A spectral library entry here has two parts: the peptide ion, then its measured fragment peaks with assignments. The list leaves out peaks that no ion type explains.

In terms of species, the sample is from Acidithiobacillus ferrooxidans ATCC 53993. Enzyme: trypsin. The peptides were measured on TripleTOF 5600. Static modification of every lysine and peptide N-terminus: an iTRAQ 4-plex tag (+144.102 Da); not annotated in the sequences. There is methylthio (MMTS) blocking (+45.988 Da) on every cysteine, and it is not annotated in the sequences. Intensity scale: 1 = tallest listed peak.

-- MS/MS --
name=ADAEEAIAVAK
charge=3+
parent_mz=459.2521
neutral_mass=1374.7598
Peak m/z, intensity, Annotation
145.108, 0.308, intact tag
291.219, 0.632, y(1)
331.172, 0.543, b(2)
362.250, 1.000, y(2)
402.205, 0.534, b(3)
461.319, 0.371, y(3)
503.254, 0.236, a(4)
531.256, 0.779, b(4)
532.354, 0.434, y(4)
632.297, 0.216, a(5)
660.291, 0.999, b(5)
731.333, 0.749, b(6)
Match probability: 99%

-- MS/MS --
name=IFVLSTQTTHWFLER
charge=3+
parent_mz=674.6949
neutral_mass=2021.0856
Peak m/z, intensity, Annotation
110.071, 0.538, immonium H
120.080, 0.649, immonium F
145.109, 0.562, intact tag
175.117, 0.341, y(1)
233.165, 0.297, internal-FL-CO
258.192, 0.366, b(1)
261.161, 0.371, internal-FL
296.147, 0.277, internal-HW-CO
324.142, 0.266, internal-HW
400.222, 0.235, y(3)-NH3
405.258, 0.546, b(2)
417.242, 0.338, y(3)
476.333, 0.318, a(3)
504.328, 0.922, b(3)
564.310, 0.474, y(4)
609.311, 0.263, y(9)++
617.405, 0.387, b(4)
686.423, 0.445, b(5)-H2O
750.390, 1.000, y(5)
887.445, 0.459, y(6)
988.500, 0.406, y(7)
1405.668, 0.220, y(11)
Match probability: 99%

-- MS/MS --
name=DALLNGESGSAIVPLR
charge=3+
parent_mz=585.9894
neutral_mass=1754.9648
Peak m/z, intensity, Annotation
145.110, 0.252, intact tag
175.121, 0.291, y(1)
260.138, 0.201, b(1)
331.174, 0.412, b(2)
368.228, 0.399, y(3)-NH3
385.255, 0.578, y(3)
416.260, 0.364, a(3)
444.253, 1.000, b(3)
484.326, 0.406, y(4)
557.346, 0.470, b(4)
597.405, 0.469, y(5)
668.438, 0.291, y(6)
671.398, 0.209, b(5)
728.412, 0.303, b(6)
755.474, 0.256, y(7)
812.498, 0.301, y(8)
Match probability: 99%